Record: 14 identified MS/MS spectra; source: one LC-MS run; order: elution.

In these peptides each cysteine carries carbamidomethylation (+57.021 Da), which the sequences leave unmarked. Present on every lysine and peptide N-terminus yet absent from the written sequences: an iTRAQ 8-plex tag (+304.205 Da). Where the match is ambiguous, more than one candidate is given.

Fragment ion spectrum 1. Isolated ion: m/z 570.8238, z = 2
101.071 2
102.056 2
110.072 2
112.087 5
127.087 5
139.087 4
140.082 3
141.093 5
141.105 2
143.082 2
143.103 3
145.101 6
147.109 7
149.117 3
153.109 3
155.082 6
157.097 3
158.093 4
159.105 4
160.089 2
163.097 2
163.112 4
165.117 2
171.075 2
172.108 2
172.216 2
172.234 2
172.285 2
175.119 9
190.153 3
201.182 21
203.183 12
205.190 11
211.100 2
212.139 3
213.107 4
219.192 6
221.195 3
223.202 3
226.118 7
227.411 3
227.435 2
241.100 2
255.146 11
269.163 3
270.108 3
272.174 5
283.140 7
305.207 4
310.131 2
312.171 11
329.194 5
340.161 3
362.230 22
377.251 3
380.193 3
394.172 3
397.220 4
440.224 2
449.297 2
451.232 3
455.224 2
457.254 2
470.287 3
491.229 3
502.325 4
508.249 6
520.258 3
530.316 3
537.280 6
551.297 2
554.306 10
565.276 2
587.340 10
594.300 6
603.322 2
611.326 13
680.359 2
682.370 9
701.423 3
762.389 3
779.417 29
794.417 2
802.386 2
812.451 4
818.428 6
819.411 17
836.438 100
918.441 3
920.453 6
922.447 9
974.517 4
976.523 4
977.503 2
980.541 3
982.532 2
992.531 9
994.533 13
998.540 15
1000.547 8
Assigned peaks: 175.119 (y1 +R), 272.174 (y2 +P), 329.194 (y3 +G), 457.254 (y4 +Q), 554.306 (y5 +P), 611.326 (y6 +G), 682.370 (y7 +A), 779.417 (y8 +P), 362.230 (b1 +G), 530.316 (b3 +PA), 587.340 (b4 +G), 812.451 (b6 +PQ), 158.093 (y1-NH3), 255.146 (y2-NH3), 312.171 (y3-NH3), 440.224 (y4-NH3), 537.280 (y5-NH3), 594.300 (y6-NH3), 762.389 (y8-NH3), 502.325 (a3), 226.118 (internal PAG), 283.140 (internal GPQ), 340.161 (internal GPQG), 380.193 (internal PQGP), 451.232 (internal PAGPQ), 508.249 (internal PAGPQG), 101.071 (imm Q), 112.087 (imm R-NH3)
Best match: GPAGPQGPR 0.99
PTMs: only the fixed ones

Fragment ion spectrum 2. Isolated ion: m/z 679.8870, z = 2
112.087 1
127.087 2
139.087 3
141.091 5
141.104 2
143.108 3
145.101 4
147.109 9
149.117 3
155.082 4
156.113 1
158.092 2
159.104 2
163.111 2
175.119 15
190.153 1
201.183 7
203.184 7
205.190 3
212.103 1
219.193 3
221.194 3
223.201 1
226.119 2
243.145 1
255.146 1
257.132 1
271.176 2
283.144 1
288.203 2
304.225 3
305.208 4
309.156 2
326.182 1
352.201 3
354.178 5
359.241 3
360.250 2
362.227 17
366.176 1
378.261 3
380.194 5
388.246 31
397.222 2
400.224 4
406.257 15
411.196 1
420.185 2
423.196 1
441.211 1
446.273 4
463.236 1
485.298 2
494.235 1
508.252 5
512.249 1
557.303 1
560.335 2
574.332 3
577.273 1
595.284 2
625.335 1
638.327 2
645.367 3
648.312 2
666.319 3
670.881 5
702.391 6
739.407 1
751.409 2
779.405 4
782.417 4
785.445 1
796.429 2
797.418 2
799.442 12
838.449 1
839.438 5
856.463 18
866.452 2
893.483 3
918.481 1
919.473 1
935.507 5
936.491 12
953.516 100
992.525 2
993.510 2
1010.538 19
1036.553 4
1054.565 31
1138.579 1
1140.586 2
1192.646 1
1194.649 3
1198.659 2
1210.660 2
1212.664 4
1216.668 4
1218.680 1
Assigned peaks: 175.119 (y1 +R), 288.203 (y2 +L), 359.241 (y3 +A), 446.273 (y4 +S), 574.332 (y5 +Q), 645.367 (y6 +A), 702.391 (y7 +G), 799.442 (y8 +P), 400.224 (y8++), 856.463 (y9 +G), 953.516 (y10 +P), 406.257 (b1 +T), 560.335 (b3 +PG), 785.445 (b6 +PGA), 158.092 (y1-NH3), 271.176 (y2-NH3), 557.303 (y5-NH3), 782.417 (y8-NH3), 838.449 (y9-H2O), 839.438 (y9-NH3), 935.507 (y10-H2O), 936.491 (y10-NH3), 485.298 (b2-H2O), 378.261 (a1), 670.881 (precursor-H2O++), 127.087 (internal PG-CO), 155.082 (internal PG), 212.103 (internal GPG), 226.119 (internal PGA), 309.156 (internal PGPG), 354.178 (internal PGAQ), 380.194 (internal PGPGA), 441.211 (internal PGAQS), 508.252 (internal PGPGAQ), 512.249 (internal PGAQSA), 112.087 (imm R-NH3)
Best match: TPGPGAQSALR 0.99
PTMs: only the fixed ones

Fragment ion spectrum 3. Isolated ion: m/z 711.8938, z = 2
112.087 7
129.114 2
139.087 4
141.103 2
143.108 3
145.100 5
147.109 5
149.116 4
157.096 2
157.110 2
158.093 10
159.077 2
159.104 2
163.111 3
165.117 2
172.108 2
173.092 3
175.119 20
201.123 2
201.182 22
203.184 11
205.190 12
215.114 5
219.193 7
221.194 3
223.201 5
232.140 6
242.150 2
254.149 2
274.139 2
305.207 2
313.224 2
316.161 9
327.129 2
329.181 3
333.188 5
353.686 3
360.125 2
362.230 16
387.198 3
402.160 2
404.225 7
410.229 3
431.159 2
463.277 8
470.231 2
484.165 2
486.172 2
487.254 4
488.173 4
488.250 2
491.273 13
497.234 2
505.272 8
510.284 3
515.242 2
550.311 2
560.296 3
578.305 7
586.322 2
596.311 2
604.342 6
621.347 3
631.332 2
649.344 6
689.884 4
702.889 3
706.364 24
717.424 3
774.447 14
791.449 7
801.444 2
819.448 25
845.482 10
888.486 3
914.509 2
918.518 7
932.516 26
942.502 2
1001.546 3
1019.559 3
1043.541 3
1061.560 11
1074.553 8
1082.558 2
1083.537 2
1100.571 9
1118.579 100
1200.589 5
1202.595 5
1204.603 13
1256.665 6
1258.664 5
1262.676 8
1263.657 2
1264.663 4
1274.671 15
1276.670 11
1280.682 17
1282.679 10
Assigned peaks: 175.119 (y1 +R), 232.140 (y2 +G), 333.188 (y3 +T), 404.225 (y4 +A), 505.272 (y5 +T), 604.342 (y6 +V), 717.424 (y7 +L), 774.447 (y8 +G), 845.482 (y9 +A), 932.516 (y10 +S), 1061.560 (y11 +E), 362.230 (b1 +G), 491.273 (b2 +E), 578.305 (b3 +S), 649.344 (b4 +A), 706.364 (b5 +G), 819.448 (b6 +L), 918.518 (b7 +V), 1019.559 (b8 +T), 157.110 (y1-H2O), 158.093 (y1-NH3), 215.114 (y2-NH3), 316.161 (y3-NH3), 387.198 (y4-NH3), 488.250 (y5-NH3), 586.322 (y6-H2O), 914.509 (y10-H2O), 1043.541 (y11-H2O), 560.296 (b3-H2O), 631.332 (b4-H2O), 801.444 (b6-H2O), 1001.546 (b8-H2O), 463.277 (a2), 550.311 (a3), 621.347 (a4), 791.449 (a6), 702.889 (precursor-H2O++), 159.077 (internal SA), 173.092 (internal TA), 201.123 (internal VT), 242.150 (internal AGL), 274.139 (internal TAT), 329.181 (internal SAGL), 112.087 (imm R-NH3), 129.114 (imm R)
Best match: GESAGLVTATGR 0.99
PTMs: only the fixed ones

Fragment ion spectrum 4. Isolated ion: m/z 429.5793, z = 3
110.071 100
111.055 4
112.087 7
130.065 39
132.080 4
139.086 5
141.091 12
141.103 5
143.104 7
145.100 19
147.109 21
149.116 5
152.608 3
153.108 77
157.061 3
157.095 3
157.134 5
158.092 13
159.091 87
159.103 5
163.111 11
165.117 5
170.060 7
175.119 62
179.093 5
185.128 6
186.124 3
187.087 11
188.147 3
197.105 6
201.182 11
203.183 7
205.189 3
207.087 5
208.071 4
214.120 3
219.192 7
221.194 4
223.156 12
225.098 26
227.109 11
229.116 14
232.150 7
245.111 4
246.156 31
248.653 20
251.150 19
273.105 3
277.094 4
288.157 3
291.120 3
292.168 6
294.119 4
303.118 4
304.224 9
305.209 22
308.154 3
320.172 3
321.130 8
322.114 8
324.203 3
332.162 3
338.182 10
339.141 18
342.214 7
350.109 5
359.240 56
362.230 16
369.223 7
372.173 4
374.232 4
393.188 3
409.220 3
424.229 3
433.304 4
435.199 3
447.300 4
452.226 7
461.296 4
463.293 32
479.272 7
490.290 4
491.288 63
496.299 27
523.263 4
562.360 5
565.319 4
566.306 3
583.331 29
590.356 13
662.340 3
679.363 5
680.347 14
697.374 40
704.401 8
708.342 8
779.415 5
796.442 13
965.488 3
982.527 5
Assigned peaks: 175.119 (y1 +R), 246.156 (y2 +A), 359.240 (y3 +L), 496.299 (y4 +H), 248.653 (y4++), 583.331 (y5 +S), 292.168 (y5++), 697.374 (y6 +N), 796.442 (y7 +V), 491.288 (b1 +W), 590.356 (b2 +V), 704.401 (b3 +N), 158.092 (y1-NH3), 342.214 (y3-NH3), 479.272 (y4-NH3), 565.319 (y5-H2O), 566.306 (y5-NH3), 679.363 (y6-H2O), 680.347 (y6-NH3), 779.415 (y7-NH3), 463.293 (a1), 562.360 (a2), 157.134 (internal LA-CO), 185.128 (internal LA), 186.124 (internal VN-CO), 197.105 (internal SH-CO), 207.087 (internal SH-H2O), 214.120 (internal VN), 223.156 (internal HL-CO), 225.098 (internal SH), 251.150 (internal HL), 320.172 (internal SHL-H2O), 321.130 (internal NSH-H2O), 338.182 (internal SHL), 339.141 (internal NSH), 409.220 (internal SHLA), 452.226 (internal NSHL), 110.071 (imm H), 112.087 (imm R-NH3), 159.091 (imm W)
Best match: WVNSHLAR 0.99
PTMs: only the fixed ones

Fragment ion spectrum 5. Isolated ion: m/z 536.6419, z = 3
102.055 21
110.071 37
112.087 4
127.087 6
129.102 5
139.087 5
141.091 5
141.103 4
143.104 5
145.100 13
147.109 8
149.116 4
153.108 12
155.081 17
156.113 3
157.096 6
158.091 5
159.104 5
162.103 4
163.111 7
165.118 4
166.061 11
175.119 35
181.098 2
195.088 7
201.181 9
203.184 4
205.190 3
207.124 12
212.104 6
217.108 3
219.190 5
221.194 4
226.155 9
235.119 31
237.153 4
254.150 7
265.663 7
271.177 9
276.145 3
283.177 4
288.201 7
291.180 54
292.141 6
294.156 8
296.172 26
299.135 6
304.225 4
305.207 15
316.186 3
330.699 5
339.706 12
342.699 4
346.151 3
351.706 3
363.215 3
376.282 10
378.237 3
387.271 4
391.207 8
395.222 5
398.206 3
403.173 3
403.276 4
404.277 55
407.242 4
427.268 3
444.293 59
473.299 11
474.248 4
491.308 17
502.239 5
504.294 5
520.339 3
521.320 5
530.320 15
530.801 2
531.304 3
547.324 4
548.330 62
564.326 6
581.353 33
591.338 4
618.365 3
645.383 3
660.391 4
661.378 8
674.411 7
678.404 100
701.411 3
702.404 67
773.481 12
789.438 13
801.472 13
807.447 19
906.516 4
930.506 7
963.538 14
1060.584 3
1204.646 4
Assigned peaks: 175.119 (y1 +R), 288.201 (y2 +L), 387.271 (y3 +V), 444.293 (y4 +G), 581.353 (y5 +H), 291.180 (y5++), 678.404 (y6 +P), 339.706 (y6++), 807.447 (y7 +E), 906.516 (y8 +V), 963.538 (y9 +G), 1060.584 (y10 +P), 530.801 (y10++), 1204.646 (y12 +SG), 404.277 (b1 +V), 491.308 (b2 +S), 548.330 (b3 +G), 645.383 (b4 +P), 702.404 (b5 +G), 801.472 (b6 +V), 930.506 (b7 +E), 158.091 (y1-NH3), 271.177 (y2-NH3), 427.268 (y4-NH3), 564.326 (y5-NH3), 661.378 (y6-NH3), 789.438 (y7-H2O), 395.222 (y7-H2O++), 473.299 (b2-H2O), 530.320 (b3-H2O), 376.282 (a1), 520.339 (a3), 674.411 (a5), 773.481 (a6), 127.087 (internal GP-CO), 129.102 (internal GV-CO), 155.081 (internal GP), 157.096 (internal GV), 195.088 (internal HG), 207.124 (internal PH-CO), 212.104 (internal GPG), 235.119 (internal PH), 254.150 (internal PGV), 292.141 (internal PHG), 294.156 (internal HGV), 299.135 (internal SGPG), 391.207 (internal PHGV), 407.242 (internal HGVL), 504.294 (internal PHGVL), 102.055 (imm E), 110.071 (imm H), 112.087 (imm R-NH3), 531.304 (y10++ M+1)
Best match: VSGPGVEPHGVLR 0.99
PTMs: only the fixed ones

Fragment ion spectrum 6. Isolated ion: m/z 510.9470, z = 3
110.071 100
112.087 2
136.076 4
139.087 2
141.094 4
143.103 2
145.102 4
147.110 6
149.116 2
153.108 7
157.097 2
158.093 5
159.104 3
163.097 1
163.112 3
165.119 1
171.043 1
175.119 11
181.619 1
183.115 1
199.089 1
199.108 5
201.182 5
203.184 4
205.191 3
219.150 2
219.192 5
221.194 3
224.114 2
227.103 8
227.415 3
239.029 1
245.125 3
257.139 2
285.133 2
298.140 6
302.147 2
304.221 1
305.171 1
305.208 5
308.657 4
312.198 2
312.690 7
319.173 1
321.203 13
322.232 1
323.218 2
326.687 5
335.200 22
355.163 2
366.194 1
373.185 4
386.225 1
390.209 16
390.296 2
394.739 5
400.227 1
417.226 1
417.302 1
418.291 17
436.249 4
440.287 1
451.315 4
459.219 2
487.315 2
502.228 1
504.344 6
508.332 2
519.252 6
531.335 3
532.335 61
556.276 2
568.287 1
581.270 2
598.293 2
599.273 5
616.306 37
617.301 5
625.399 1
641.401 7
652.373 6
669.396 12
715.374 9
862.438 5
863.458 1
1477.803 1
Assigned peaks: 175.119 (y1 +R), 319.173 (y3 +GS), 390.209 (y4 +A), 519.252 (y5 +E), 616.306 (y6 +P), 308.657 (y6++), 715.374 (y7 +V), 862.438 (y8 +F), 418.291 (b1 +L), 532.335 (b2 +N), 669.396 (b3 +H), 335.200 (b3++), 158.093 (y1-NH3), 245.125 (y2-NH3), 302.147 (y3-NH3), 373.185 (y4-NH3), 502.228 (y5-NH3), 598.293 (y6-H2O), 599.273 (y6-NH3), 652.373 (b3-NH3), 326.687 (b3-NH3++), 400.227 (b4-NH3++), 390.296 (a1), 504.344 (a2), 641.401 (a3), 199.108 (internal PE-CO), 227.103 (internal PE), 257.139 (internal HF-CO), 285.133 (internal HF), 298.140 (internal PEA), 355.163 (internal PEAG), 110.071 (imm H), 112.087 (imm R-NH3)
Best match: LNHFVPEAGSR 0.99
PTMs: only the fixed ones

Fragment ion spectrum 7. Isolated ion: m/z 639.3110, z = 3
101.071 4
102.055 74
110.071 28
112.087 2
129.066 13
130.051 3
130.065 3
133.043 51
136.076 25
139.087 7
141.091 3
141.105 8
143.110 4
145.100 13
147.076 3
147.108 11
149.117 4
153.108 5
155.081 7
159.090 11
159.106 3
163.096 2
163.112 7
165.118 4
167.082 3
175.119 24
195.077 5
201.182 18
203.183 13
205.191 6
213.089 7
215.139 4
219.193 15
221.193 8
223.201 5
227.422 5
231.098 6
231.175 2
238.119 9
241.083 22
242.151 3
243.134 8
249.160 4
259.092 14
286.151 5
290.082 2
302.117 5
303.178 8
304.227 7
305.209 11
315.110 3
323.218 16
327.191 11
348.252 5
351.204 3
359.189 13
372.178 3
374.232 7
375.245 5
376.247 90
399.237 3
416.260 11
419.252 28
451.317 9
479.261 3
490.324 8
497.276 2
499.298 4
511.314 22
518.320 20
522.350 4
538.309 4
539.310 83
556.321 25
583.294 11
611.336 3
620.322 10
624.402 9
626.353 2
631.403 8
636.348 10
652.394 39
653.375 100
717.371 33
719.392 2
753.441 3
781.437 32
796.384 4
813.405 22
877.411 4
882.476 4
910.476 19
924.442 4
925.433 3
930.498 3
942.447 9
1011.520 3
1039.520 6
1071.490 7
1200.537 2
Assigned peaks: 175.119 (y1 +R), 303.178 (y2 +Q), 416.260 (y3 +L), 620.322 (y5 +GM[+15.9949]), 717.371 (y6 +P), 359.189 (y6++), 877.411 (y7 +C), 376.247 (b1 +A), 539.310 (b2 +Y), 652.394 (b3 +L), 781.437 (b4 +E), 910.476 (b5 +E), 1039.520 (b6 +E), 286.151 (y2-NH3), 399.237 (y3-NH3), 499.298 (y4-CH4SO), 556.321 (y5-CH4SO), 653.375 (y6-CH4SO), 327.191 (y6-CH4SO++), 813.405 (y7-CH4SO), 942.447 (y8-CH4SO), 1071.490 (y9-CH4SO), 348.252 (a1), 511.314 (a2), 624.402 (a3), 753.441 (a4), 1011.520 (a6), 302.117 (internal PGM[+15.9949]), 315.110 (internal CPG), 372.178 (internal LEE), 101.071 (imm Q), 102.055 (imm E), 112.087 (imm R-NH3), 133.043 (imm C(cam)), 136.076 (imm Y), 305.209 (intact tag)
Best match: AYLEEECPGM[+15.9949]LQR 0.99
PTMs: oxidation on M10

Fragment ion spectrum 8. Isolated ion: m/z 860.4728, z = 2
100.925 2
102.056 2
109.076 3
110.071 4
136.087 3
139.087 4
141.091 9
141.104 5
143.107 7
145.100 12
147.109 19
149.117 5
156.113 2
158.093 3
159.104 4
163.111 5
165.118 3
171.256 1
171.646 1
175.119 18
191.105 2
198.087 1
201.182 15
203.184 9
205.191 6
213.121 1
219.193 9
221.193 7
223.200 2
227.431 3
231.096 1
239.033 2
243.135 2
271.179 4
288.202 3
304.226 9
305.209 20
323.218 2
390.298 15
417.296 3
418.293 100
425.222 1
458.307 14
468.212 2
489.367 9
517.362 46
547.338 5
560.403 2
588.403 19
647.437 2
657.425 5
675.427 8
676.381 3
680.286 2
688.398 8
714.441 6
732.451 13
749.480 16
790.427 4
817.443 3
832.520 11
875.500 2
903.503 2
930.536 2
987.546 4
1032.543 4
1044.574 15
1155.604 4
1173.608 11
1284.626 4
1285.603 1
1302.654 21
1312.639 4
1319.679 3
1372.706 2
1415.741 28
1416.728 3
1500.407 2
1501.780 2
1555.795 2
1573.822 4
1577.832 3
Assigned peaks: 175.119 (y1 +R), 288.202 (y2 +L), 458.307 (y4 +GL), 688.398 (y6 +TE), 817.443 (y7 +E), 930.536 (y8 +L), 987.546 (y9 +G), 1044.574 (y10 +G), 1173.608 (y11 +E), 1302.654 (y12 +E), 418.293 (b1 +I), 547.338 (b2 +E), 676.381 (b3 +E), 790.427 (b5 +GG), 903.503 (b6 +L), 1032.543 (b7 +E), 1319.679 (b10 +TEG), 158.093 (y1-NH3), 271.179 (y2-NH3), 1155.604 (y11-H2O), 1284.626 (y12-H2O), 390.298 (a1), 231.096 (internal ET), 243.135 (internal LE), 102.056 (imm E)
Best match: IEEGGLETEGLLR 0.99
PTMs: only the fixed ones

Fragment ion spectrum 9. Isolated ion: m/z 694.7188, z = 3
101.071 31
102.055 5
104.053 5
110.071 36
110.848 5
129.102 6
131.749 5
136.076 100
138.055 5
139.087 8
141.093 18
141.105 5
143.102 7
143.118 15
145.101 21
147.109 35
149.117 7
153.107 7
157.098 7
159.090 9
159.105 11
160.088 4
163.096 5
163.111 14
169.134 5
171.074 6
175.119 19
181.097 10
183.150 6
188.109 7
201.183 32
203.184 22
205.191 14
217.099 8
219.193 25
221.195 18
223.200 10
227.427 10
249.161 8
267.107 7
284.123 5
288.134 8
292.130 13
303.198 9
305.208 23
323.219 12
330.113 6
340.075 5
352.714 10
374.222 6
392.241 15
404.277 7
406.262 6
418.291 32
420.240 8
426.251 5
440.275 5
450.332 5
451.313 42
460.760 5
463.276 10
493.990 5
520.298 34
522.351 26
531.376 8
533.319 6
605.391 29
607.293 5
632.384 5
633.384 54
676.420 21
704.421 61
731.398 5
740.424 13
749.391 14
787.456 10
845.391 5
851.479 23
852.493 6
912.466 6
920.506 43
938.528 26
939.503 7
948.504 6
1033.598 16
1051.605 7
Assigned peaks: 451.313 (y1 +K), 522.351 (y2 +A), 740.424 (y4 +AM[+15.9949]), 392.241 (b1 +S), 463.276 (b2 +A), 520.298 (b3 +G), 633.384 (b4 +L), 704.421 (b5 +A), 851.479 (b6 +F), 938.528 (b7 +S), 1051.605 (b8 +L), 920.506 (b7-H2O), 1033.598 (b8-H2O), 605.391 (a4), 676.420 (a5), 101.071 (imm Q), 104.053 (imm M), 136.076 (imm Y), 305.208 (intact tag)
Best match: SAGLAFSLYQAM[+15.9949]AK 0.99
PTMs: oxidation on M12

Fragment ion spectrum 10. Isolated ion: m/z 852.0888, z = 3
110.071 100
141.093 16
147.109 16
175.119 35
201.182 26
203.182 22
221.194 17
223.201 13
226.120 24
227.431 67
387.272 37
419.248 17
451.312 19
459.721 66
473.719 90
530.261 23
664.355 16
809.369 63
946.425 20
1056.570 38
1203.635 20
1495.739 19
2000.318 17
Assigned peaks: 175.119 (y1 +R), 387.272 (y3 +VI), 1056.570 (y9), 1203.635 (y10 +F), 1495.739 (y12 +YE), 419.248 (b1 +N), 809.369 (b4 +TCE), 946.425 (b5 +H), 473.719 (b5++), 530.261 (b6++ +I), 226.120 (internal PQ), 110.071 (imm H)
Best match: NTCEHIYEFPQLSEDVIR 0.90
PTMs: only the fixed ones

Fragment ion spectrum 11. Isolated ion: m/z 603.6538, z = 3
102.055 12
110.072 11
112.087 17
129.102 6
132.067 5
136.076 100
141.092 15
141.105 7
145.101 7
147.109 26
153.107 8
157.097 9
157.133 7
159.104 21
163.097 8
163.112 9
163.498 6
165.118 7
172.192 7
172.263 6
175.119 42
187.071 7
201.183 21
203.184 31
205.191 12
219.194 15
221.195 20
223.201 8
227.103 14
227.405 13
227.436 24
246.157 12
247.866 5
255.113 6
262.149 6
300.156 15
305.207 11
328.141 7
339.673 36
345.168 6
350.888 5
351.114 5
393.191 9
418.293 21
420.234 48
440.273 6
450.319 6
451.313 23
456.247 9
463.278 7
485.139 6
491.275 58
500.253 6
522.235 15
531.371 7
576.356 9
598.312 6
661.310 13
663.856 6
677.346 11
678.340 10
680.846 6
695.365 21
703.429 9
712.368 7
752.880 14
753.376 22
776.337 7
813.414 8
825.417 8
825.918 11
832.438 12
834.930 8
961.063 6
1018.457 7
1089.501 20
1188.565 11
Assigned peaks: 175.119 (y1 +R), 262.149 (y2 +S), 393.191 (y3 +M), 522.235 (y4 +E), 678.340 (y5 +R), 339.673 (y5++), 695.365 (y12++), 420.234 (b1 +D), 491.275 (b2 +A), 703.429 (b4 +IV), 661.310 (y5-NH3), 776.337 (y6-NH3), 1018.457 (y8-NH3), 1089.501 (y9-NH3), 1188.565 (y10-NH3), 463.278 (a2), 576.356 (a3), 300.156 (internal VAE), 102.055 (imm E), 112.087 (imm R-NH3)
Best match: DAIVAELDREMSR 0.99
PTMs: only the fixed ones

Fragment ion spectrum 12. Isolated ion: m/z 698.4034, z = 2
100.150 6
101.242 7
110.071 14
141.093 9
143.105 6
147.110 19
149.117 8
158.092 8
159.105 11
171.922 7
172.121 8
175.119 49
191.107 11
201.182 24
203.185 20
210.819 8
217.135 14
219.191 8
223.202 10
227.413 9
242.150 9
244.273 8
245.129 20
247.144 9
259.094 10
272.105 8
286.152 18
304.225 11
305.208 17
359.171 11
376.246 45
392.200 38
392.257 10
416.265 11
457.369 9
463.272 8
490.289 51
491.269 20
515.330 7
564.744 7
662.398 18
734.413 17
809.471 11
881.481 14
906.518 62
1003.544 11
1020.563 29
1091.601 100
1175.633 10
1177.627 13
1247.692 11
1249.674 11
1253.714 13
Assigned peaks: 175.119 (y1 +R), 416.265 (y3 +LQ), 515.330 (y4 +V), 662.398 (y5 +F), 809.471 (y6 +F), 906.518 (y7 +P), 1020.563 (y8 +N), 376.246 (b1 +A), 490.289 (b2 +N), 734.413 (b4 +PF), 881.481 (b5 +F), 158.092 (y1-NH3), 286.152 (y2-NH3), 1003.544 (y8-NH3), 359.171 (internal NPF), 392.200 (internal PFF), 491.269 (internal PFFV)
Best match: ANPFFVLQR 0.99
PTMs: only the fixed ones

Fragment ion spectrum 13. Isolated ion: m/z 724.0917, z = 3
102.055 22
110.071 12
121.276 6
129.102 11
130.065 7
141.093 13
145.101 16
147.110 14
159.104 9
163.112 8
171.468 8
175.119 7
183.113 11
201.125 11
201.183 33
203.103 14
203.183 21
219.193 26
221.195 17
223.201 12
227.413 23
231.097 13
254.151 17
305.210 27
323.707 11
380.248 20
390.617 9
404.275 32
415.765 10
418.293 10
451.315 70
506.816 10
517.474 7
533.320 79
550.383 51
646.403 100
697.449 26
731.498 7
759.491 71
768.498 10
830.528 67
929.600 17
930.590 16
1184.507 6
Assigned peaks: 451.315 (y1 +K), 550.383 (y2 +V), 697.449 (y3 +F), 768.498 (y4 +A), 404.275 (b1 +V), 533.320 (b2 +E), 646.403 (b3 +I), 759.491 (b4 +I), 830.528 (b5 +A), 929.600 (b6 +V), 203.103 (internal TE-CO), 231.097 (internal TE), 102.055 (imm E), 305.210 (intact tag)
Best match: VEIIAVTEENAFVK 0.99
PTMs: only the fixed ones

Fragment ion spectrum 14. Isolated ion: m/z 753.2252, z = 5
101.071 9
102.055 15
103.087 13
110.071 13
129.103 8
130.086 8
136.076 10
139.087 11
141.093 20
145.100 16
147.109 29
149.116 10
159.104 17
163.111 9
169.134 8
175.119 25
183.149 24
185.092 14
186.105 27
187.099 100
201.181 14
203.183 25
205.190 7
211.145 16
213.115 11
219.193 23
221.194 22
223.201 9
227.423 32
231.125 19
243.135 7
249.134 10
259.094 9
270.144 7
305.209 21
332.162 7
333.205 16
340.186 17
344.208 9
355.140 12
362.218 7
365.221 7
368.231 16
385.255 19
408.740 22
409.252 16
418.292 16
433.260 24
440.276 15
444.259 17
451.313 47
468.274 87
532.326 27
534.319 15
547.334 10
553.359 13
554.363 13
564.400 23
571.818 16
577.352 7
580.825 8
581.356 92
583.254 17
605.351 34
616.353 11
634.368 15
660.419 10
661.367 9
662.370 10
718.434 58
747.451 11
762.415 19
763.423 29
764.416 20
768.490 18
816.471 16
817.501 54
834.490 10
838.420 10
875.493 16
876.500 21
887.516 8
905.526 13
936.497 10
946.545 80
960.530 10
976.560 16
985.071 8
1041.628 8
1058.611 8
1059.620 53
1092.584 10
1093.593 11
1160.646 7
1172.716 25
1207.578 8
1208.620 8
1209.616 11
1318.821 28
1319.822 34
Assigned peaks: 451.313 (y1 +K), 564.400 (y2 +L), 768.490 (y4 +GF), 985.071 (y12++), 418.292 (b1 +L), 547.334 (b2 +E), 634.368 (b3 +S), 747.451 (b4 +L), 834.490 (b5 +S), 905.526 (b6 +A), 976.560 (b7 +A), 662.370 (y9-NH3++), 616.353 (b3-H2O), 816.471 (b5-H2O), 887.516 (b6-H2O), 1160.646 (b9-H2O), 101.071 (imm Q), 102.055 (imm E), 305.209 (intact tag)
Best match: LESLSAATTFEPLEPVKDTDIQGFLK 0.90
PTMs: only the fixed ones

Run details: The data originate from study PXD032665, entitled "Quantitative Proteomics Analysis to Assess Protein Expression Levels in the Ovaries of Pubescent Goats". The sample was taken from Capra hircus. The sample: strain: Anhui white goat; material: ovary; itraq mix: prepubertal and pubertal ovaries. enzyme=trypsin. Acquired on Q Exactive HF.